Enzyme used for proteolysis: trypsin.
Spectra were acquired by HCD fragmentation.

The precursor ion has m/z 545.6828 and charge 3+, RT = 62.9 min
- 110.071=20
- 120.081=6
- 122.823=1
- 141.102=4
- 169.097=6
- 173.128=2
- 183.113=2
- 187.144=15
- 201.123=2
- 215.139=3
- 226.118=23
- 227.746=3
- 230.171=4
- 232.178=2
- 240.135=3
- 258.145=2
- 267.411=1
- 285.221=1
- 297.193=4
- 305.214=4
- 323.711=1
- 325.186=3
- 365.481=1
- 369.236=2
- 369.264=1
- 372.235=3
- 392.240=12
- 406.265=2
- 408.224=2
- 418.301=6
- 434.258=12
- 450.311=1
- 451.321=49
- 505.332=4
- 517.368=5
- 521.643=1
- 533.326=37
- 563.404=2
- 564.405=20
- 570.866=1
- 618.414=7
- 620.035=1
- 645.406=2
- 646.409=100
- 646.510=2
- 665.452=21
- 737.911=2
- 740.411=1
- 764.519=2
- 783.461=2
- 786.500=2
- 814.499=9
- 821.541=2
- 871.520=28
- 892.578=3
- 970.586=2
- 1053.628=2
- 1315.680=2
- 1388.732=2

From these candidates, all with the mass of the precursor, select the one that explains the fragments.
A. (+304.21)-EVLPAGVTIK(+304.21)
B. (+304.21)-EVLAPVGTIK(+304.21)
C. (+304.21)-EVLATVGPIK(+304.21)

Final answer: A, (+304.21)-EVLPAGVTIK(+304.21).

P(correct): 0.99
Explained peaks:
  451.32 y1
  564.41 y2
  665.45 y3
  764.52 y4
  821.54 y5
  892.58 y6
  434.26 b1
  533.33 b2
  646.41 b3
  814.50 b5
  871.52 b6
  970.59 b7
  1053.63 b8-H2O
  406.27 a1
  505.33 a2
  618.41 a3
  786.50 a5
  141.10 internal-PA-CO
  169.10 internal-PA
  173.13 internal-VT-CO
  183.11 internal-VT-H2O
  187.14 internal-TI-CO
  201.12 internal-VT
  215.14 internal-TI
  226.12 internal-PAG
  240.14 internal-GVT-H2O
  258.15 internal-GVT
  325.19 internal-PAGV
  305.21 tag ion